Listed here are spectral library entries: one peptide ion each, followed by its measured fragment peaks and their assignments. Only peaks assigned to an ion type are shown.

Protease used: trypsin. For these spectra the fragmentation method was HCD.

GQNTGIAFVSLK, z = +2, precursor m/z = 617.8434
• 86.097   1000 Imm-L/I
• 87.056   109 Imm-N
• 120.081   287 Imm-F
• 129.102   201 y1-H2O
• 130.086   155 y1-NH3
• 147.112   332 y1
• 158.092   116 a2
• 169.060   545 b2-NH3
• 186.087   661 b2
• 188.103   94 internal NT-CO
• 198.087   79 internal NT-H2O
• 216.098   239 internal NT
• 219.113   103 internal AF
• 242.149   92 internal GIA
• 255.108   66 internal NTG-H2O
• 260.196   280 y2
• 273.118   77 internal NTG
• 283.103   152 b3-NH3
• 300.129   77 b3
• 347.228   440 y3
• 446.296   214 y4
• 593.365   180 y5
• 664.401   402 y6
• 834.506   241 y8
• 935.554   87 y9
• 1049.598   104 y10
P(correct): 99%

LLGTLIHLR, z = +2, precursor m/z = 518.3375
• 74.060   21 Imm-T
• 86.097   1000 Imm-L/I
• 110.072   136 Imm-H
• 159.077   18 internal GT
• 175.119   109 y1
• 187.144   10 internal TL-CO
• 199.180   213 a2
• 215.140   11 internal TL
• 223.155   20 internal IH-CO
• 227.175   50 b2
• 251.149   41 internal IH
• 288.203   26 y2
• 408.234   26 y3-NH3
• 425.262   57 y3
• 538.349   44 y4
• 651.427   23 y5
• 809.497   80 y7
P(correct): 99%

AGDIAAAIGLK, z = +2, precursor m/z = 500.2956
• 84.081   76 Imm-K-NH3
• 86.097   1000 Imm-L/I
• 88.040   33 Imm-D
• 101.071   149 a2
• 115.086   30 internal AA-CO
• 129.066   372 b2
• 129.102   158 y1-H2O
• 130.086   72 y1-NH3
• 143.081   107 internal AA
• 143.118   30 internal IG-CO
• 147.112   226 y1
• 157.133   67 internal IA-CO
• 171.112   26 internal IG
• 173.055   31 internal GD
• 185.128   85 internal IA
• 201.123   390 internal DI-CO
• 214.118   152 internal AAA
• 229.118   58 internal DI
• 242.149   78 internal AIG
• 244.092   921 b3
• 256.165   47 internal IAA
• 260.196   89 y2
• 286.139   41 internal GDI
• 299.207   68 y3-H2O
• 300.154   34 internal DIA
• 313.186   126 internal AAIG
• 317.217   400 y3
• 327.201   60 internal IAAA
• 329.181   172 a4
• 357.176   46 b4
• 371.190   25 internal DIAA
• 430.301   191 y4
• 572.375   335 y6
• 643.412   638 y7
• 756.496   84 y8
• 871.521   32 y9
• 928.549   38 y10
P(correct): 99%